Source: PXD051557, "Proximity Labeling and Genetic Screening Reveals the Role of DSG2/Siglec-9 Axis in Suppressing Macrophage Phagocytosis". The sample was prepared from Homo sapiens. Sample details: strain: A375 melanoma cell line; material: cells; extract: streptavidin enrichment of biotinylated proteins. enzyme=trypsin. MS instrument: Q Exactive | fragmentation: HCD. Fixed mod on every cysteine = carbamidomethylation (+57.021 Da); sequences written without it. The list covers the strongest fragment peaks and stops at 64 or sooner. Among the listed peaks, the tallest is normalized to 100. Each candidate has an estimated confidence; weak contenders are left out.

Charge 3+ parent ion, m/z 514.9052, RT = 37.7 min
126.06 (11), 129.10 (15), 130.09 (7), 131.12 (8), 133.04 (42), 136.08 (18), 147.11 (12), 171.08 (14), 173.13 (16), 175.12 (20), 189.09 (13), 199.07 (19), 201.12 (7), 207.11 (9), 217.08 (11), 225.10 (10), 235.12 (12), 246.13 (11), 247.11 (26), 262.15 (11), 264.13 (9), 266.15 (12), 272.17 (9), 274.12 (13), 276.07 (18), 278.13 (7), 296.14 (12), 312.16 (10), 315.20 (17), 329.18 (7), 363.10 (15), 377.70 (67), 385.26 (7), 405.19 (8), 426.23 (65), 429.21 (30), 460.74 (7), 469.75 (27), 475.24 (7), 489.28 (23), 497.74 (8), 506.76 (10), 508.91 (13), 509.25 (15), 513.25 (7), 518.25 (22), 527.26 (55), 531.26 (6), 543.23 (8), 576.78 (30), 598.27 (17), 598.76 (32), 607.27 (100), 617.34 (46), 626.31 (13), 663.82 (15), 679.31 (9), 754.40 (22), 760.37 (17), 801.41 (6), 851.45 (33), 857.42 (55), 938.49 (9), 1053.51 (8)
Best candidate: ESLCDSPHQNLSR (99%)
Modified residues: only the fixed ones
Monoisotopic mass: 1541.6893 Da
Precursor error: +2.9 ppm
Intensity explained: 64%
Protein: U2 snRNP-associated SURP motif-containing protein (U2SURP, O15042)
Protein positions: 62-74
Organism: Homo sapiens
Fragment ions:
m/z 175.12: y(1)
m/z 262.15: y(2)
m/z 489.28: y(4)
m/z 617.34: y(5)
m/z 754.40: y(6)
m/z 377.70: y(6)^2+
m/z 851.45: y(7)
m/z 426.23: y(7)^2+
m/z 938.49: y(8)
m/z 469.75: y(8)^2+
m/z 1053.51: y(9)
m/z 527.26: y(9)^2+
m/z 607.27: y(10)^2+
m/z 405.19: y(10)^3+
m/z 663.82: y(11)^2+
m/z 217.08: b(2)
m/z 460.74: y(8)-H2O^2+
m/z 518.25: y(9)-H2O^2+
m/z 598.27: y(10)-H2O^2+
m/z 598.76: y(10)-NH3^2+
m/z 199.07: b(2)-H2O
m/z 312.16: b(3)-H2O
m/z 189.09: a(2)
m/z 173.13: SL-CO internal
m/z 201.12: SL internal
m/z 235.12: PH internal
m/z 246.13: LC-CO internal
m/z 274.12: LC internal
m/z 276.07: CD internal
m/z 363.10: CDS internal
m/z 133.04: immonium C(cam)